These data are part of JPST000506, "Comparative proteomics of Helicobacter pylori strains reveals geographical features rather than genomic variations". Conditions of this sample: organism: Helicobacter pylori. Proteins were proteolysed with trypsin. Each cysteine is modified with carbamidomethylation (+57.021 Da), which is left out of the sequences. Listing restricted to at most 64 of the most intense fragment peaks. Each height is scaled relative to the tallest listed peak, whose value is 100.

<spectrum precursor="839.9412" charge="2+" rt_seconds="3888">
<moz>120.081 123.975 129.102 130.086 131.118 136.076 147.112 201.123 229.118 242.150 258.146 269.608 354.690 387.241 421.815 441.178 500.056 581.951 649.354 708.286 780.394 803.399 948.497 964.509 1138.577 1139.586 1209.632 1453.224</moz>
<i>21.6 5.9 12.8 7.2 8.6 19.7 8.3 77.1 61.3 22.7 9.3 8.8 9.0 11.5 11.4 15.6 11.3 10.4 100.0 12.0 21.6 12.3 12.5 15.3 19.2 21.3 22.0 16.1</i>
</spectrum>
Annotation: y1 = 147.112, y5 = 649.354, y6 = 780.394, y8 = 964.509, y10 = 1138.577, b2 = 229.118, y1-H2O = 129.102, y1-NH3 = 130.086, y2-H2O = 258.146, a2 = 201.123, int LQ = 242.150, Y immonium = 136.076, y10 13C = 1139.586
Sequences that fit:
1. DILQASSALMPLYEK: 99%
Modifications: none
Elemental formula: C75H123N17O24S
Calculated monoisotopic mass: 1677.8648 Da
Precursor error: +1.8 ppm
Bonds covered: 6 of 14
From protein: Transaldolase (tal, P56108)
Order not shown by the fragments: D1-I2, L3-A5, A8-L9, P11-E14